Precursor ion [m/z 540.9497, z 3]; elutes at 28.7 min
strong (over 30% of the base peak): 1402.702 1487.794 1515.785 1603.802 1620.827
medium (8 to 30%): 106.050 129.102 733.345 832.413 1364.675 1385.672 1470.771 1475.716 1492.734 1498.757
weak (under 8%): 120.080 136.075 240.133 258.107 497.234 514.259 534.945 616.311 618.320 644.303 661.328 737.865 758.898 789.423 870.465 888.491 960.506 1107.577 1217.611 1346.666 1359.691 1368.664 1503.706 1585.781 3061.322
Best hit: KQEQFKVDREGGLS - 0.99
Chemical formula: C69H113N21O24
Precursor error: +0.3 ppm
Explained intensity: 75%
Neutral mass: 1619.827 Da
Order not shown by the fragments: E3-Q4, R9-G12
Peaks accounted for:
* 1620.827 = parent
* 1487.794 = a(13)
* 1515.785 = b(13)
* 1402.702 = b(12)
* 832.413 = y(8)
* 1492.734 = y(13)
* 1475.716 = y(13)-NH3
* 1385.672 = b(12)-NH3
* 1498.757 = b(13)-NH3
* 733.345 = y(7)
* 1364.675 = y(12)
* 106.050 = y(1)
* 960.506 = y(9)
* 1346.666 = y(12)-H2O
* 618.320 = y(6)
* 661.328 = b(5)
* 1107.577 = y(10)
* 120.080 = b(2)-H2O 2+
* 644.303 = b(5)-NH3
* 737.865 = y(13)-H2O 2+
* 497.234 = b(4)-NH3
* 789.423 = b(6)
* 888.491 = b(7)
* 240.133 = b(2)-NH3
* 534.945 = parent-H2O 3+
* 514.259 = b(4)
* 258.107 = int. QE

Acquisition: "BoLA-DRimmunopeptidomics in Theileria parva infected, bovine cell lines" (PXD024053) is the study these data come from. Material from Bos taurus was analysed. Digestion: none; peptides measured without protease treatment.